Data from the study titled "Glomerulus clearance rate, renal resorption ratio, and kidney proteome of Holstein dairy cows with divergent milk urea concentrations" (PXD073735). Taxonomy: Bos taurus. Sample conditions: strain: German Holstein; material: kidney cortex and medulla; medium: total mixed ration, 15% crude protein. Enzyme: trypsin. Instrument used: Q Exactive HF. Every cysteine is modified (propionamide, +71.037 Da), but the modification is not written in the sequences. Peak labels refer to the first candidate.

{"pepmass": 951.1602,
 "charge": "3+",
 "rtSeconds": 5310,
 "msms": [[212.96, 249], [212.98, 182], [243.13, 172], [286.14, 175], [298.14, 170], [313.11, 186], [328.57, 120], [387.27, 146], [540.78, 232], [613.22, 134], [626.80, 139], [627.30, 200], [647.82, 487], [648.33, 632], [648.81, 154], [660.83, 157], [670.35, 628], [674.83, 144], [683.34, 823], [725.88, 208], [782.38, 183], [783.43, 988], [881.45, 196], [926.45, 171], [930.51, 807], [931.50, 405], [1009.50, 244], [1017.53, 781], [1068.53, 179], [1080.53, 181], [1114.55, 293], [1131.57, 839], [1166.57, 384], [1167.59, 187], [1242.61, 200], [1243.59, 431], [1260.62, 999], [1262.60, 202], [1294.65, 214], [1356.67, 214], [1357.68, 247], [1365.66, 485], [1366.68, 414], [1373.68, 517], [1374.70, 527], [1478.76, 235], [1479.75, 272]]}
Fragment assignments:
387.27 → y3
670.35 → y6
783.43 → y7
930.51 → y8
1017.53 → y9
1131.57 → y10
1260.62 → y11
1373.68 → y12
286.14 → b3
1166.57 → b11
1294.65 → b12
647.82 → b12(2+)
1365.66 → b13
683.34 → b13(2+)
1478.76 → b14
1114.55 → y10-NH3
1242.61 → y11-H2O
1243.59 → y11-NH3
1356.67 → y12-NH3
674.83 → b13-NH3(2+)
243.13 → internal IE
298.14 → internal PAE
648.33 → b12(2+) iso1
1357.68 → y12-NH3 iso1
Possible peptides:
#1 LGDPAEYAHLVQAIIENSFLN(-nh3)GEVIR - outside chance, 35%
Precursor neutral mass: 2850.459 Da